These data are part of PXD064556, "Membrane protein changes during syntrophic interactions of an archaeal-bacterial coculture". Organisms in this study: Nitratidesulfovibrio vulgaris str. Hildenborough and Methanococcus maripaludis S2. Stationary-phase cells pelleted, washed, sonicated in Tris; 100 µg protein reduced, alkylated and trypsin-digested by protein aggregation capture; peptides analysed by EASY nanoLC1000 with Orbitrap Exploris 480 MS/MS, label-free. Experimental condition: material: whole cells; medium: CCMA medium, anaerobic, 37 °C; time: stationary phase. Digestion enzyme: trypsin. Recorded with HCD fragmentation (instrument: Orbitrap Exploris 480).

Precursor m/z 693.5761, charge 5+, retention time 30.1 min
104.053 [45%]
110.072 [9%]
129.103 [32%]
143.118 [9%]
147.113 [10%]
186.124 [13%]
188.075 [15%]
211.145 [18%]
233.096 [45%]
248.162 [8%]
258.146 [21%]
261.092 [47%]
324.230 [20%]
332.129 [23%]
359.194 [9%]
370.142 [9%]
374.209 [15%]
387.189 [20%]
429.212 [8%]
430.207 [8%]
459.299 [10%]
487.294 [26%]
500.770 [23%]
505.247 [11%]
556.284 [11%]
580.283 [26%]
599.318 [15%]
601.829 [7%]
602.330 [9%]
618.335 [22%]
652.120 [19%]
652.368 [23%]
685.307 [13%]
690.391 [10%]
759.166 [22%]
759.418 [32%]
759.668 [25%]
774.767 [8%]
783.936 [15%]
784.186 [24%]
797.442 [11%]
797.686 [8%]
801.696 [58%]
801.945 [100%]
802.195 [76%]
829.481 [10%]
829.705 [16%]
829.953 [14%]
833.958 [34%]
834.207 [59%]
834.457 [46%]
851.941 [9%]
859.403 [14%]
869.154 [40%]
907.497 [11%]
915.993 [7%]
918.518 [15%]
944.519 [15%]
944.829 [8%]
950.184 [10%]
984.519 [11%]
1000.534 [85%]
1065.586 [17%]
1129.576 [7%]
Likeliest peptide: MEAVGKQDPSVIKLHKDSINAHFDILSELTK
Match probability: 0.99
Modified residues: none
Elemental formula: C153H251N41O48S
Mass error: +7.5 ppm
Cleavages seen: 14 of 30
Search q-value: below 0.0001
Peak annotations:
104.053	imm. M
110.072	imm. H
129.103	y1-H2O
147.113	y1
233.096	a2
248.162	y2
261.092	b2
332.129	b3
429.212	internal GKQD
430.207	b8++
601.829	y10++
602.330	y10++ 13C
774.767	y20+++
851.941	y15++
859.403	b8
869.154	y23+++
907.497	y24+++
915.993	y16++
918.518	y8
950.184	y25+++
984.519	y17++
1065.586	y9